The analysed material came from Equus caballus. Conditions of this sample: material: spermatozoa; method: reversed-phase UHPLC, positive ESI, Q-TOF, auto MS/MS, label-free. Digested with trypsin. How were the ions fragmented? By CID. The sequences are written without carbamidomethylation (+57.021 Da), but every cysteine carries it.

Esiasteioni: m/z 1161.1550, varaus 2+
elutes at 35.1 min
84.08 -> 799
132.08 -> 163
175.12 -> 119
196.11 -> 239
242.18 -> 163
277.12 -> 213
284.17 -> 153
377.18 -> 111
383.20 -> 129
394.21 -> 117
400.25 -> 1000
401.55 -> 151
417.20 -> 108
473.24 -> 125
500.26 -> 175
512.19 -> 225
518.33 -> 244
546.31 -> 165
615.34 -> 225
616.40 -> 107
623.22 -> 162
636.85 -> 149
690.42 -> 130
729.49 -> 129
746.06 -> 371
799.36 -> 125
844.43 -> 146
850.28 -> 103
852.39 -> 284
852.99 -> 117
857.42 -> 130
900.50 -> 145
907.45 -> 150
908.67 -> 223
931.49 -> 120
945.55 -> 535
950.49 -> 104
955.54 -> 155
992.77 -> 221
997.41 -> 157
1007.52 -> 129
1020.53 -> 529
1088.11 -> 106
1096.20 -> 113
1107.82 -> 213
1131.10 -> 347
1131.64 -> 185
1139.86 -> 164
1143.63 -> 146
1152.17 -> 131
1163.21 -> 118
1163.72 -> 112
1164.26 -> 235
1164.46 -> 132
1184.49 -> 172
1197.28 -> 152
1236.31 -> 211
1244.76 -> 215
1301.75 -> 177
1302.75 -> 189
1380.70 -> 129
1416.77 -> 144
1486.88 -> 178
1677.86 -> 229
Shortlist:
- LKGYTSWAIGLSVTDLVGSILK: probable, 90%
Calculated mass: 2320.3042 Da
Protein match: L-lactate dehydrogenase (LDHC, A0A5F5PIH4)
Position in protein: 244-265
Precursor neutral mass: 2320.295 Da
Peak assignments: 84.08 is immonium K-NH3, 945.55 is y9, 1020.53 is b9, 1244.76 is y12, 1302.75 is y13 iso1, 1131.64 is y11, 1301.75 is y13, 242.18 is b2, 907.45 is b8, 844.43 is b16-H2O++, 1152.17 is prec-H2O++, 729.49 is y7, 931.49 is b18++, 616.40 is y6, 1088.11 is b21++